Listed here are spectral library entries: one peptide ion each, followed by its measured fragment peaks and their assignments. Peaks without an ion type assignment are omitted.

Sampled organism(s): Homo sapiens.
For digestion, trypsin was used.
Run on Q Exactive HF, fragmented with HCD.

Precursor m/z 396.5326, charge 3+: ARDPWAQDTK
129.103	57	y1-H2O
130.086	23	y1-NH3
147.113	31	y1
159.092	100	imm. W
200.103	14	int. AQ
211.120	40	b2-NH3
217.082	6	int. DT
228.146	20	b2
230.150	15	y2-H2O
244.093	7	int. QD
248.161	65	y2
315.131	10	int. AQD
325.162	8	b3-H2O
326.145	5	b3-NH3
343.173	91	b3
363.186	18	y3
423.200	9	b4-NH3
440.226	23	b4
473.236	10	y4-H2O
474.220	18	y4-NH3
491.247	7	y4
562.284	30	y5
598.310	21	a5
626.305	11	b5
Match probability: 99%

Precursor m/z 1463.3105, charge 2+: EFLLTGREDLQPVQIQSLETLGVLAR
120.081	6	imm. F
158.092	5	y1-NH3
175.119	31	y1
246.156	5	y2
249.123	9	a2
277.118	15	b2
325.186	13	int. QPV
342.214	7	y3-NH3
359.238	8	y3
372.192	7	b3-H2O
390.202	14	b3
515.330	11	y5
628.415	7	y6
729.463	38	y7
817.464	10	b7
858.499	7	y8
918.499	6	a8
946.497	10	b8
1043.509	11	b9-H2O
1058.614	9	y10
1061.527	100	b9
1174.604	9	b10
1186.677	11	y11
1274.676	5	a11
1284.674	7	b11-H2O
1285.658	7	b11-NH3
1299.773	7	y12
1300.773	8	y12 M+1
1302.671	28	b11
1398.801	10	y25(2+)
1399.291	24	y25(2+) M+1
1427.835	10	y13
1454.303	33	prec-H2O(2+)
1454.803	97	prec-NH3(2+)
1498.793	6	b13
1499.786	7	b13 M+1
1623.952	35	y15
1624.944	44	y15 M+1
1752.004	9	y16
1865.086	50	y17
1866.087	66	y17 M+1
1980.118	7	y18
Match probability: 99%